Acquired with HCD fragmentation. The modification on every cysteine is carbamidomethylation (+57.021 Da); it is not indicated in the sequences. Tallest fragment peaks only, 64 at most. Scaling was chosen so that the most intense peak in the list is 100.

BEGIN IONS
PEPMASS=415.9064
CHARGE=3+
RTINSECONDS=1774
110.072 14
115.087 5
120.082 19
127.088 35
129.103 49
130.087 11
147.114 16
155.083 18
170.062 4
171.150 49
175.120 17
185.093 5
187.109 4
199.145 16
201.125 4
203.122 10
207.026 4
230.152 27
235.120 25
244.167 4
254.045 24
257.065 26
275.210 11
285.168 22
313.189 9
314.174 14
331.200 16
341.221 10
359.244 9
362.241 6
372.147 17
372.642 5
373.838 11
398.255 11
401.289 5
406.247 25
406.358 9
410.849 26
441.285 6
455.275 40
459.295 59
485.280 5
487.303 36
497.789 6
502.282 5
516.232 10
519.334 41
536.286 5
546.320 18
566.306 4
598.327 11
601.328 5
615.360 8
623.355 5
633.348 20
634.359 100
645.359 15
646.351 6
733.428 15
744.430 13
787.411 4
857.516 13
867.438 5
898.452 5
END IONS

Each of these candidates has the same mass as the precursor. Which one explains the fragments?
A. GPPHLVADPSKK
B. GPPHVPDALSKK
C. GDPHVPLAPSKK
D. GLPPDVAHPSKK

Answer A: GPPHLVADPSKK.

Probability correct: 0.99
Peaks accounted for:
* 147.114 = y1 +K
* 275.210 = y2 +K
* 362.241 = y3 +S
* 459.295 = y4 +P
* 230.152 = y4(2+)
* 645.359 = y6 +AD
* 744.430 = y7 +V
* 857.516 = y8 +L
* 497.789 = y9(2+) +H
* 546.320 = y10(2+) +P
* 155.083 = b2 +GP
* 502.282 = b5 +PHL
* 787.411 = b8 +VAD
* 129.103 = y1-H2O
* 130.087 = y1-NH3
* 441.285 = y4-H2O
* 314.174 = y6-H2O(2+)
* 127.088 = a2
* 623.355 = precursor(2+)
* 313.189 = int PSK
* 110.072 = H immonium